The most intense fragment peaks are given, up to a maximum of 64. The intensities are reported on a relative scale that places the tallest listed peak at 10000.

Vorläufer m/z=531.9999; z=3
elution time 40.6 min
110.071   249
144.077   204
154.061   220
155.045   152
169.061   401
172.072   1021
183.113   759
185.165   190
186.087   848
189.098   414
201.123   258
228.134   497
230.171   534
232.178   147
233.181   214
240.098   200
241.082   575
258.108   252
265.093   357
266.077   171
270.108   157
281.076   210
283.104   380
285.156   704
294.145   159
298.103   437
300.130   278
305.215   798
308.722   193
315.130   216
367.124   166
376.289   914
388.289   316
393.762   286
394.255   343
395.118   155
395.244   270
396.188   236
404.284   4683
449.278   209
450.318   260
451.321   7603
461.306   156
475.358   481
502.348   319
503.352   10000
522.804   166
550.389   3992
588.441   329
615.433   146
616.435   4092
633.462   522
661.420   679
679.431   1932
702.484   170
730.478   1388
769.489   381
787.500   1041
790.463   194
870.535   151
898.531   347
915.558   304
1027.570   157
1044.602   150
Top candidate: (+304.21)-VVINGQEVK(+304.21)
Confidence: 0.99
Molecular formula: C59[13C]14H126N14[15N]4O20
Calculated mass: 1592.9747 Da
Mass error: +2.0 ppm
Explained intensity: 82%
Source protein: Leukotriene A-4 hydrolase (LTA4H, P09960)
Location: 65-73
Taxon: Homo sapiens
Observed mass: 1592.978 Da
Assignments: b2 at 503.352, y1 at 451.321, b1 at 404.284, b3 at 616.435, y2 at 550.389, y3 at 679.431, b4 at 730.478, b5 at 787.500, internal-NG at 172.072, a1 at 376.289, internal-GQ at 186.087, cleaved tag at 305.215, internal-ING at 285.156, y3-H2O at 661.420, internal-IN at 228.134, a2 at 475.358, b5-H2O at 769.489, b6-NH3 at 898.531, a3 at 588.441, b6 at 915.558, internal-NGQ at 300.130, y4-H2O++ at 395.244, internal-QE at 258.108, internal-GQE at 315.130, internal-NG-CO at 144.077, internal-QE-H2O at 240.098, y4-NH3 at 790.463, a4 at 702.484, b7-NH3 at 1027.570, b7 at 1044.602

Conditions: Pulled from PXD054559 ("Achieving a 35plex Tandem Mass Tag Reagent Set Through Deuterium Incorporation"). The material is from Homo sapiens. The sample: material: cells. The proteins had been digested by trypsin. For these spectra the fragmentation method was HCD.